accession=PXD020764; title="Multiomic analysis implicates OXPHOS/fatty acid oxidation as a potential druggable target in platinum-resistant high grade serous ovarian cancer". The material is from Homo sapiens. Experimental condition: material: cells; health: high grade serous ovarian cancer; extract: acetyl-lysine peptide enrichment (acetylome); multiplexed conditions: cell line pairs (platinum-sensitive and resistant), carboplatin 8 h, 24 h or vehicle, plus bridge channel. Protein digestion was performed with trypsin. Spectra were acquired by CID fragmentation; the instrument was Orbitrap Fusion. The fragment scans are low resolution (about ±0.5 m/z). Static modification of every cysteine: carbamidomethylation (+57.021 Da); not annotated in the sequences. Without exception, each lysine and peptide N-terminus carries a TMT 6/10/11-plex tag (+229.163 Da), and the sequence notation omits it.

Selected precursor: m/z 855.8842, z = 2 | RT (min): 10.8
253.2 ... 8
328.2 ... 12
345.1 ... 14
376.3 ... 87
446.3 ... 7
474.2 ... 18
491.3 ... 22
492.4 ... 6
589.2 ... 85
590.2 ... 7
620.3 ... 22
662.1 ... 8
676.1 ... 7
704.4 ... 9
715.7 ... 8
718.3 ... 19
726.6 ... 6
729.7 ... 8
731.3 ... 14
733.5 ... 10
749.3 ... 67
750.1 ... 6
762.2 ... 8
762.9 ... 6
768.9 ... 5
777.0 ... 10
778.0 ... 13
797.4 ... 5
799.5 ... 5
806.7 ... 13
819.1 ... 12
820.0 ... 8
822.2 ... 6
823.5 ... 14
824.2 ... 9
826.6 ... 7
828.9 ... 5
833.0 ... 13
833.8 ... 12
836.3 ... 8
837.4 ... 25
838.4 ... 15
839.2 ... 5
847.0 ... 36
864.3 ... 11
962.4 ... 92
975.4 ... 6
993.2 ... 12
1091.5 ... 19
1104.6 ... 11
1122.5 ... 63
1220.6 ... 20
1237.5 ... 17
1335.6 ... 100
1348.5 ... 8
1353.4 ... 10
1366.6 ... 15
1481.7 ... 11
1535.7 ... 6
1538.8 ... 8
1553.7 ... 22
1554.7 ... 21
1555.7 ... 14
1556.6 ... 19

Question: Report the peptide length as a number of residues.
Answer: Residue count: 10.

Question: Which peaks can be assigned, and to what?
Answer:
y1 +K: 376.3
y2 +D: 491.3
y3 +E: 620.3
y4 +E: 749.3
y5 +D: 864.3
y6 +E: 993.2
y7 +E: 1122.5
y8 +D: 1237.5
y9 +E: 1366.6
b1 +D: 345.1
b2 +E: 474.2
b3 +D: 589.2
b4 +E: 718.3
b6 +ED: 962.4
b7 +E: 1091.5
b8 +E: 1220.6
b9 +D: 1335.6
y4-H2O: 731.3
y6-H2O: 975.4
y7-H2O: 1104.6
y9-H2O: 1348.5
a2: 446.3
prec-H2O++: 847.0
y2 13C: 492.4
b3 13C: 590.2
y4 13C: 750.1

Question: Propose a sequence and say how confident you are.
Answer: DEDEEDEEDK
Estimated probability: 99%

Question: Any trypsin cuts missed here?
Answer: None.

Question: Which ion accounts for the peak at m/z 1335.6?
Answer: The m/z 1335.6 peak is b9, meaning the first 9 residues (DEDEEDEED), charge 1+.